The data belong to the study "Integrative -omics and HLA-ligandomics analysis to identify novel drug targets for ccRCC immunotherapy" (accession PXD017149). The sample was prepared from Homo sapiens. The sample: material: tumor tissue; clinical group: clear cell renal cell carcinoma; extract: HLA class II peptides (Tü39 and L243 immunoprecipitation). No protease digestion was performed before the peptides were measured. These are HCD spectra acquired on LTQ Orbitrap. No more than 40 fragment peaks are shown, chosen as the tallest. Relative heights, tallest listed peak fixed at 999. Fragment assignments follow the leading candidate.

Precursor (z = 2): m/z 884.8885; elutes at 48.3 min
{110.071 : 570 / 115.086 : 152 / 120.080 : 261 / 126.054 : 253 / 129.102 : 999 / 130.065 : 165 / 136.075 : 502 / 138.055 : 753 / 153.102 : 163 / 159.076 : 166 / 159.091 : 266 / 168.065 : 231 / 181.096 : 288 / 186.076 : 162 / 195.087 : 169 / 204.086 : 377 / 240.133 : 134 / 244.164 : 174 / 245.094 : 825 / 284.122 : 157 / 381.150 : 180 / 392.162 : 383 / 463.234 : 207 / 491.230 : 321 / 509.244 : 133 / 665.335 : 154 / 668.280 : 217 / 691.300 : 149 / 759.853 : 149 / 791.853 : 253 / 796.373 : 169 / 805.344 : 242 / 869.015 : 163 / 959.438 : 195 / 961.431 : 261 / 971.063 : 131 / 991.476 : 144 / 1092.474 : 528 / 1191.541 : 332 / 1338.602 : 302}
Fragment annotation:
110.071: Imm-H
120.080: Imm-F
136.075: Imm-Y
159.076: a2
284.122: b3
381.150: int NHE
392.162: int PM[+15.9949]F
491.230: int PM[+15.9949]FV
509.244: int NHEK
691.300: y5
759.853: y13-64^2+
791.853: y13^2+
805.344: y6
961.431: y8
1092.474: y9
1191.541: y10
1338.602: y11
Top hit: DAPM[+15.9949]FVMGVNHEKYD
Assignment confidence: high, 99%
Mass error: +1.6 ppm; Taxon: Homo sapiens; Order not fixed by the main ion series: D1-A2, G8-V9, H11-D15